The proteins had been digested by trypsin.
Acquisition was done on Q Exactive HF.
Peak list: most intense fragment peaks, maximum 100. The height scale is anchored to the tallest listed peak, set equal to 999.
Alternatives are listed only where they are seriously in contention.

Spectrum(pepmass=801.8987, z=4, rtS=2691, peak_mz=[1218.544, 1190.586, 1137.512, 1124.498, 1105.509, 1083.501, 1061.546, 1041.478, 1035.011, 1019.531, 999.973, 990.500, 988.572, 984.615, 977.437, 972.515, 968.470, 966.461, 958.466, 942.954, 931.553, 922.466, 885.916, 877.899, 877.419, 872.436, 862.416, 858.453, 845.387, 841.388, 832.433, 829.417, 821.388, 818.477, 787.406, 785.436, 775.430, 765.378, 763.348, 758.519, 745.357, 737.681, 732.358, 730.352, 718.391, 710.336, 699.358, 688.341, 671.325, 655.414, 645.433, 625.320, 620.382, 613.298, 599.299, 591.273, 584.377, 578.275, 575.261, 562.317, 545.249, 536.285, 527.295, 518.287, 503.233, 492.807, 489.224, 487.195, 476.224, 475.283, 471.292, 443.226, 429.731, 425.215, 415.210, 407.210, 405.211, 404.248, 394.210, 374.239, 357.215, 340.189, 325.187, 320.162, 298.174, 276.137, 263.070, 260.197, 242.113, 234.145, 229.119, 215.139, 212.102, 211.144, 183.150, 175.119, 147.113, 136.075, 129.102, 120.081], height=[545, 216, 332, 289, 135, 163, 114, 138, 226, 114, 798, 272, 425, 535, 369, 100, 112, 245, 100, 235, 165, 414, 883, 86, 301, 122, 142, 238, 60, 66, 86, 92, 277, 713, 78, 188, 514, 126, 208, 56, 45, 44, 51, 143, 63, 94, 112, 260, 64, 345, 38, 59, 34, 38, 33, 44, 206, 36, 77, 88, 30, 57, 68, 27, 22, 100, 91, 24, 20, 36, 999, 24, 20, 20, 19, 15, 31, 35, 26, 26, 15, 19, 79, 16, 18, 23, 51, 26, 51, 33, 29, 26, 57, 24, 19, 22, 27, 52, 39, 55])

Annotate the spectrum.
* 147.113 = y1+ +K
* 260.197 = y2+ +I
* 374.239 = y3+ +N
* 471.292 = y4+ +P
* 584.377 = y5+ +I
* 655.414 = y6+ +A
* 818.477 = y7+ +Y
* 931.553 = y8+ +L
* 988.572 = y9+ +G
* 276.137 = b2+ +M(+15.99)K
* 575.261 = b5+ +NNA
* 688.341 = b6+ +I
* 787.406 = b7+ +V
* 394.210 = b7++
* 958.466 = b9+ +GN
* 536.285 = b10++ +I
* 821.388 = b15++
* 885.916 = b16++ +E
* 999.973 = b18++ +ID
* 1137.512 = b21++ +M(+15.99)AG
* 129.102 = y1-H2O+
* 357.215 = y3-NH3+
* 487.195 = b4-NH3+
* 671.325 = b6-NH3+
* 183.150 = internal-IP-CO
* 211.144 = internal-IP
* 212.102 = internal-PN
* 229.119 = internal-ID
* 263.070 = internal-DM(+15.99)
* 325.187 = internal-IPN
* 405.211 = internal-AGLY
* 120.081 = F immonium
* 136.075 = Y immonium

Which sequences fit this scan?
1) M(+15.99)KNNAIVGNIGHFDNEIDM(+15.99)AGLYAIPNIK, firm

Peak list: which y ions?
y1, y2, y3, y4, y5, y6, y7, y8 and y9.

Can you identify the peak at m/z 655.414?
m/z 655.414 corresponds to y6+, i.e. the last 6 residues (AIPNIK), charge 1+.

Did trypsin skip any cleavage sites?
Number missed: 1, directly after K2.